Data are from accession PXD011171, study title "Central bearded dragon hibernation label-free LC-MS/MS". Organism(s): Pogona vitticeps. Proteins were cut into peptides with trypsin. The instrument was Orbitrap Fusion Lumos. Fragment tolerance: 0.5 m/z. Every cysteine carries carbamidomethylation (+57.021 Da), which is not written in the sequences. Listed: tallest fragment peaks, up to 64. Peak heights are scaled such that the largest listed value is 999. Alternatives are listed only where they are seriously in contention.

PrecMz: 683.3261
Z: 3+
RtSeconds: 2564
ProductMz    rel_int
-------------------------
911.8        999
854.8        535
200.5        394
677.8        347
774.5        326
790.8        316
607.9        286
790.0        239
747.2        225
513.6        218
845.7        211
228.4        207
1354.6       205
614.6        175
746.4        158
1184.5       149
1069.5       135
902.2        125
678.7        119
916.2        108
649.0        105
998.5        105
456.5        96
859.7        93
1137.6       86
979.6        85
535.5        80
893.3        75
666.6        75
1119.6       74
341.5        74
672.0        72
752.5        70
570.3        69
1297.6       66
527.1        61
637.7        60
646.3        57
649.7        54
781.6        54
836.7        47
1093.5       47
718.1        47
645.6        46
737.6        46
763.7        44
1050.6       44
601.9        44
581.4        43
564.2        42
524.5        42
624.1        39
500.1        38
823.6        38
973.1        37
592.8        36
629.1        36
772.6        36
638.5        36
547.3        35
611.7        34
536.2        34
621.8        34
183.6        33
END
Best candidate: NILESHGLDASHCTPSGPR 99%
Mods: only the fixed ones; Molecular formula: C84H134N28O30S; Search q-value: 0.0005
Explained peaks: y5 (513.6), y6 +T (614.6), y7 +C (774.5), y8^2 +H (456.5), y9 +S (998.5), y9^2 (500.1), y10 +A (1069.5), y10^2 (535.5), y11 +D (1184.5), y11^2 (592.8), y12 +L (1297.6), y12^2 (649.7), y13 +G (1354.6), y14^2 +H (746.4), y15^2 +S (790.0), y16^2 +E (854.8), y17^3 +L (607.9), b2 +NI (228.4), b3 +L (341.5), b9 (979.6), b10 +A (1050.6), b11 +S (1137.6), b13^2 +HC (718.1), y16-18^2 (845.7), y17-18^2 (902.2), b11-18 (1119.6), a2 (200.5)